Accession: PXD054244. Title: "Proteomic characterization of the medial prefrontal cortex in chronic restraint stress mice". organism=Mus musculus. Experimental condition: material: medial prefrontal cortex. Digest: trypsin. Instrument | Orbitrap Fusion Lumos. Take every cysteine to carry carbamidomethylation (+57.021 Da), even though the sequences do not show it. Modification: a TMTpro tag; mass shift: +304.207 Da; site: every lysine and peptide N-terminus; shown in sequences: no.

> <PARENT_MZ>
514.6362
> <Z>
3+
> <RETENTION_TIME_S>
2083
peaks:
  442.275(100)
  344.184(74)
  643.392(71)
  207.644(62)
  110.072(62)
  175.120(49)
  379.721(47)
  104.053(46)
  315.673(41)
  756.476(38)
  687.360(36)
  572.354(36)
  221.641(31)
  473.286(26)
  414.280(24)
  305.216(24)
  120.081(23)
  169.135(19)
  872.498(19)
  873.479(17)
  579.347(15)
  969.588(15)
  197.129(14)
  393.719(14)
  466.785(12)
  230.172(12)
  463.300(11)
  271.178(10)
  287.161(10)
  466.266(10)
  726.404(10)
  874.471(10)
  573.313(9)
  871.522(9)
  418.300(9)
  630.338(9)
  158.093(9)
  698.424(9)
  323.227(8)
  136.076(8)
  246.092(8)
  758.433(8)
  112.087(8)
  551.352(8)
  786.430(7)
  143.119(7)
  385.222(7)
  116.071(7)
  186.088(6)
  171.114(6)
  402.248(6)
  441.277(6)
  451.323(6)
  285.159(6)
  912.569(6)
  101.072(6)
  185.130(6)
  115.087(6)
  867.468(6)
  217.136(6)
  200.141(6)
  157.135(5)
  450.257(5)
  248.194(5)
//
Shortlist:
  HMGGVLAVANIR - almost certain
Calculated monoisotopic mass: 1540.8833 Da
Matched intensity: 68%
Bond coverage: 10 of 11
Species: Mus musculus
Fragment assignments: 104.053 (Imm-M), 110.072 (Imm-H), 112.087 (Imm-R-NH3), 143.119 (internal-AV-CO), 157.135 (internal-LA-CO), 158.093 (y1-NH3+), 171.114 (internal-AV), 175.120 (y1+), 185.130 (internal-LA), 186.088 (internal-AN), 221.641 (b1++), 246.092 (internal-MGG), 271.178 (y2-NH3+), 285.159 (internal-VAN), 287.161 (b2++), 305.216 (tag ion), 315.673 (b3++), 344.184 (b4++), 385.222 (y3-NH3+), 393.719 (b5++), 402.248 (y3+), 414.280 (a1+), 442.275 (b1+), 450.257 (b6++), 473.286 (y4+), 572.354 (y5+), 573.313 (b2+), 630.338 (b3+), 643.392 (y6+), 687.360 (b4+), 756.476 (y7+), 758.433 (a5+), 786.430 (b5+), 912.569 (y9+), 969.588 (y10+)